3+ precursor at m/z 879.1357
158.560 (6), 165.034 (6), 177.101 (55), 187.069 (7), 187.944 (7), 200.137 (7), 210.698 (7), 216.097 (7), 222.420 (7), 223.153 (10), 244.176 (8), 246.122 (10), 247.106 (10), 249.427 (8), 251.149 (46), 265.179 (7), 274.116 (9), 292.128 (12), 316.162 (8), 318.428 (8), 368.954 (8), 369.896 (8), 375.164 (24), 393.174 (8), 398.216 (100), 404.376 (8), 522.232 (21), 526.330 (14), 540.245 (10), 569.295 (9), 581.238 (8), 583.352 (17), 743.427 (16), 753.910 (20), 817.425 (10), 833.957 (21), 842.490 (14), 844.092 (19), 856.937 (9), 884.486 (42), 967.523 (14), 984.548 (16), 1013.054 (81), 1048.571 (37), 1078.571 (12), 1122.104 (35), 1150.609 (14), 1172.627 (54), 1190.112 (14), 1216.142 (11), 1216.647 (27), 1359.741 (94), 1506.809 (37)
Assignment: [Carbamidomethyl]-FSTFAGSITGPLYTHRPPITISSK - unlikely, 35%
Observed mass: 2634.385 Da
What each peak is: 842.490 [y8], 833.957 [y15 2+], 884.486 [y16 2+], 984.548 [y18 2+], 1013.054 [y19 2+], 1048.571 [y20 2+], 1122.104 [y21 2+], 1172.627 [y22 2+], 1216.142 [y23 2+], 292.128 [b2], 393.174 [b3], 540.245 [b4], 274.116 [b2-H2O], 375.164 [b3-H2O], 522.232 [b4-H2O], 177.101 [a1], 216.097 [int AGS], 1216.647 [y23 2+ 13C]

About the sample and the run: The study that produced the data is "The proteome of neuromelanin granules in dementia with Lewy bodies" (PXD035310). This one is from Homo sapiens. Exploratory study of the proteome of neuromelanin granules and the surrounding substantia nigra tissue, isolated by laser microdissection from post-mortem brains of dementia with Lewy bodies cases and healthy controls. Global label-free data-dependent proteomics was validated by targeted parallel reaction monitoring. Peptides were produced with trypsin as the protease. Fragmentation by HCD; spectra measured on Orbitrap Fusion Lumos.